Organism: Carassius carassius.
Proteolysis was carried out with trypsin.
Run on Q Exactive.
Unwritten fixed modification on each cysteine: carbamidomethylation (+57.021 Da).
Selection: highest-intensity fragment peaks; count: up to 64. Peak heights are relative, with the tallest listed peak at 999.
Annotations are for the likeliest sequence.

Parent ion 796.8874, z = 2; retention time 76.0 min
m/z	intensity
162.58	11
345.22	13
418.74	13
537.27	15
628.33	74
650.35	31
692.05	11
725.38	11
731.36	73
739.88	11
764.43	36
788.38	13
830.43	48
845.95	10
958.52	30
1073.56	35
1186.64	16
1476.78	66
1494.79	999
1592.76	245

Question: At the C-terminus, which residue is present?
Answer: The residue is arginine (R).

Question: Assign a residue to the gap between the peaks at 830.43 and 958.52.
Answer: The residue mass of lysine (K) is 128.09, which matches the gap of 128.09.

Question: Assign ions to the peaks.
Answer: y(3) (345.22), b(5)-H3PO4 (537.27), y(11)-H3PO4++ (628.33), y(6) (731.36), b(7)-H3PO4 (764.43), parent-NH3++ (788.38), y(7) (830.43), y(8) (958.52), y(9) (1073.56), y(10) (1186.64), parent (1592.76)

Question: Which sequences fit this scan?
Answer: [-17.0265]-QKS[+79.9663]LDKVEQELGR 0.99